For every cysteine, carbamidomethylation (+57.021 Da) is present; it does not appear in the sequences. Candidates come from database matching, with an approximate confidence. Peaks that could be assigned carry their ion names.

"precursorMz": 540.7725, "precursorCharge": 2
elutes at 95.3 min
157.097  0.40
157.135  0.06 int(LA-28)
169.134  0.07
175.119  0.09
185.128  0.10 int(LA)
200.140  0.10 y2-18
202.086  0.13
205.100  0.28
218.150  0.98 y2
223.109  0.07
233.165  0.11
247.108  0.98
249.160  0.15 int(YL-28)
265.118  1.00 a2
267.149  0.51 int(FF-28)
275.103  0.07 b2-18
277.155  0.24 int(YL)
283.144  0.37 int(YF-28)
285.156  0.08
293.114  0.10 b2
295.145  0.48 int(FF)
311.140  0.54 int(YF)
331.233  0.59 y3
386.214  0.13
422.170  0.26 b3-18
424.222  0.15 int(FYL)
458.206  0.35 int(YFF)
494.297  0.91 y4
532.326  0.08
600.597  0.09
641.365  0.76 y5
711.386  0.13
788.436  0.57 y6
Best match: EYFFYLAK (confidence 99%)
Mods: none
Chemical formula: C56H73N9O13
Theoretical neutral mass: 1079.5328 Da
Precursor mass error: -2.2 ppm
Intensity explained: 76%
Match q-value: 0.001
Source protein: Acetyl-coa carboxylase (ACC, B5YMF5)
Residues: 2003-2010
Precursor neutral mass: 1079.530 Da

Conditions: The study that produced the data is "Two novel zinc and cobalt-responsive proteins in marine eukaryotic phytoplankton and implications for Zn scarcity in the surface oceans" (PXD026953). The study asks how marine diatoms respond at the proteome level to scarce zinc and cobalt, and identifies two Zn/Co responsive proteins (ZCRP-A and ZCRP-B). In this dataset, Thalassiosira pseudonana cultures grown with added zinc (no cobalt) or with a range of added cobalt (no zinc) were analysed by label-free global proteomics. Sample conditions: organism: Thalassiosira pseudonana; strain: CCMP1335; material: whole cells; treatment: cobalt added (no zinc); time: log phase; medium: EDTA-buffered trace metal seawater medium. Cleaved with trypsin. Instrument used: Q Exactive.